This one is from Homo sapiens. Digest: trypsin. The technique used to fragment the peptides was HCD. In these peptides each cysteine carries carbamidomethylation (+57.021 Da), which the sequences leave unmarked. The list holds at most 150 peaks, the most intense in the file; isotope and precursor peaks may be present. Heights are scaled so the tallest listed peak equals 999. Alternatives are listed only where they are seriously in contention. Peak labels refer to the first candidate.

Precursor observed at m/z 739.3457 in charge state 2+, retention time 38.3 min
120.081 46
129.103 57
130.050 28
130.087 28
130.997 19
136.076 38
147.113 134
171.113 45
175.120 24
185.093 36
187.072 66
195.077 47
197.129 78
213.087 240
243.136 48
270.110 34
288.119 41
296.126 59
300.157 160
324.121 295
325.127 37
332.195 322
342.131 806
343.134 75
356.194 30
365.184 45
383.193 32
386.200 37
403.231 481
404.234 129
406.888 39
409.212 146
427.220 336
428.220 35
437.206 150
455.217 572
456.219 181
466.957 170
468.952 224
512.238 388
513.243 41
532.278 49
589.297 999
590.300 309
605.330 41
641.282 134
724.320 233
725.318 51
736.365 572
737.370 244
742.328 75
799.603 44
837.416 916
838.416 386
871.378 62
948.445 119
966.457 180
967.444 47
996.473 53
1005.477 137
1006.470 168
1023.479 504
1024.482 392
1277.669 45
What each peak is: 147.11 [y1 +K], 332.20 [y3 +GQ], 403.23 [y4 +A], 532.28 [y5 +E], 589.30 [y6 +G], 736.37 [y7 +F], 837.42 [y8 +T], 966.46 [y9 +E], 1023.48 [y10 +G], 213.09 [b2 +(-17.03)-QT], 342.13 [b3 +E], 455.22 [b4 +L], 512.24 [b5 +G], 641.28 [b6 +E], 742.33 [b7 +T], 129.10 [y1-H2O], 130.09 [y1-NH3], 386.20 [y4-NH3], 948.45 [y9-H2O], 1005.48 [y10-H2O], 195.08 [b2-H2O], 324.12 [b3-H2O], 437.21 [b4-H2O], 724.32 [b7-H2O], 871.38 [b8-H2O], 185.09 [a2], 427.22 [a4], 171.11 [internal LG], 187.07 [internal GE], 243.14 [internal EL], 270.11 [internal GET-H2O], 288.12 [internal GET], 300.16 [internal ELG], 120.08 [Imm-F], 325.13 [b3-H2O iso1], 343.13 [b3 iso1], 404.23 [y4 iso1], 428.22 [a4 iso1], 456.22 [b4 iso1], 513.24 [b5 iso1], 590.30 [y6 iso1], 725.32 [b7-H2O iso1], 737.37 [y7 iso1], 838.42 [y8 iso1], 1024.48 [y10 iso1]
Rank 1: (-17.03)-QTELGETFGEAGQK
Confidence in the match: high, 99%
Other possibilities: -
Precursor error: +2.4 ppm
Share of listed intensity explained: 88%
Bond coverage: 11 of 13
Protein: Mediator of RNA polymerase II transcription subunit 13 (MED13, Q9UHV7)
Measured neutral mass: 1476.677 Da
Order not fixed by the main ion series: Q1-T2, G12-Q13